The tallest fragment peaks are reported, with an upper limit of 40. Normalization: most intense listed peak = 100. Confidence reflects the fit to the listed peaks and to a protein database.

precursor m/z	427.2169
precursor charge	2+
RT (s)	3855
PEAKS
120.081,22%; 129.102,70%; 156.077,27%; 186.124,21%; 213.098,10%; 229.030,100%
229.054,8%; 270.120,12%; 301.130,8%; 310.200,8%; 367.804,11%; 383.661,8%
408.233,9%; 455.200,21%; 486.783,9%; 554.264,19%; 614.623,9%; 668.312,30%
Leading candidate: GKNVNAGGH
Confidence: almost certain, 99%
Monoisotopic mass: 852.4202 Da
Precursor mass error: -1.1 ppm
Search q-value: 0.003
Protein match: Non-selective voltage-gated ion channel VDAC1 (VDAC1, P21796)
Species: Homo sapiens
Observed mass: 852.419 Da
Order not fixed by the main ion series: G1-K2, N5-A6
Peak labels:
| m/z | ion |
|---|---|
| 156.08 | y1 |
| 186.12 | b2 |
| 213.10 | y2 |
| 270.12 | y3 |
| 455.20 | y5 |
| 554.26 | y6 |
| 668.31 | y7 |

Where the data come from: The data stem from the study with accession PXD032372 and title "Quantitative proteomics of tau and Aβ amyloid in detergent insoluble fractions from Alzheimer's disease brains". The sample is from Homo sapiens. Sample conditions: material: frontal cortex; clinical group: Alzheimer's disease. The digest was prepared with Lys-N. Tandem mass spectra were obtained on Orbitrap Eclipse by means of HCD fragmentation.